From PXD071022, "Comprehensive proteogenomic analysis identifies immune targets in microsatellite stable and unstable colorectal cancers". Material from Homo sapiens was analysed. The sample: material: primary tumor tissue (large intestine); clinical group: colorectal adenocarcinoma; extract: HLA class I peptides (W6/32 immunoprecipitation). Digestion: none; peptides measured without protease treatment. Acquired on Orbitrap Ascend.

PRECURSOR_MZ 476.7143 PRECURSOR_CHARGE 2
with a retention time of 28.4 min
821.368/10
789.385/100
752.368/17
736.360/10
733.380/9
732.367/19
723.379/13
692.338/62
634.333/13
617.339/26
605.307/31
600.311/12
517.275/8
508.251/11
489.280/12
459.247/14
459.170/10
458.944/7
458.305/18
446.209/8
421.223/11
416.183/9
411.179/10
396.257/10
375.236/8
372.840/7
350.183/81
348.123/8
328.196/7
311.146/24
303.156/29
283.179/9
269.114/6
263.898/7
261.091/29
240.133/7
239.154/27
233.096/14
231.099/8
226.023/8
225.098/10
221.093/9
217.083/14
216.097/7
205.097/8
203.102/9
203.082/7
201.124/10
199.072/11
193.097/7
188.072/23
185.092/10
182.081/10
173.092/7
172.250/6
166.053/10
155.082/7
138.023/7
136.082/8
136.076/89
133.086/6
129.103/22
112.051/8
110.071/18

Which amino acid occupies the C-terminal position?
Histidine, written H.

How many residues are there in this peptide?
9 residues in total.

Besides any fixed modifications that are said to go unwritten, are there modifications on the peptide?
No, nothing to report.

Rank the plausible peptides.
1. MESPSAPPH | secure

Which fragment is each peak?
110.071 [imm. H] | 233.096 [a2] | 261.091 [b2] | 303.156 [y6²⁺] | 348.123 [b3] | 350.183 [y3] | 421.223 [y4] | 508.251 [y5] | 605.307 [y6] | 692.338 [y7]

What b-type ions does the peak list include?
b2 and b3.

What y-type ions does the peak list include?
y3, y4, y5, y6 and y7.

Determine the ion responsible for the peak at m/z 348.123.
The signal at m/z 348.123 corresponds to b3, namely the first 3 residues (MES), charge 1+.